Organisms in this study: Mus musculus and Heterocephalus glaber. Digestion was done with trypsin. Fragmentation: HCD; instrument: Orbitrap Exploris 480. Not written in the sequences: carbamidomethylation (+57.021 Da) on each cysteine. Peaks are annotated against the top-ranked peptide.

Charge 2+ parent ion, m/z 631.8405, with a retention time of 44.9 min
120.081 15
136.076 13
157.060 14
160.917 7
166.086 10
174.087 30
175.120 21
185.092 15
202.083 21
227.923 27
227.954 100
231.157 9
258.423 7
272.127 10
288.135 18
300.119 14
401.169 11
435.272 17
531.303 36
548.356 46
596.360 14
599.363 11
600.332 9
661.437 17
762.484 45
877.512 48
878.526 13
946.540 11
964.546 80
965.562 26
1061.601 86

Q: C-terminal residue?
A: Arginine, i.e. R.

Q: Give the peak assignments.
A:
mz,ion
175.120,y1
435.272,y3
548.356,y4
661.437,y5
762.484,y6
877.512,y7
964.546,y8
1061.601,y9
531.303,y9++
202.083,b2
946.540,y8-H2O
174.087,a2
185.092,int. SP
300.119,int. PSD
401.169,int. PSDT
120.081,imm(F)

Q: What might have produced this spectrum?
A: {"NSPSDTILFIR": 0.99}

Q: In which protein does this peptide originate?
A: Myosin-binding protein C, cardiac-type (Mybpc3, A0AAX6QX15, Heterocephalus glaber), residues 1024 to 1034; the same sequence is also encoded elsewhere (other genes: 1).

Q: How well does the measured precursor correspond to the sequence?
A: Calculated m/z: 631.8406; error: -0.2 ppm.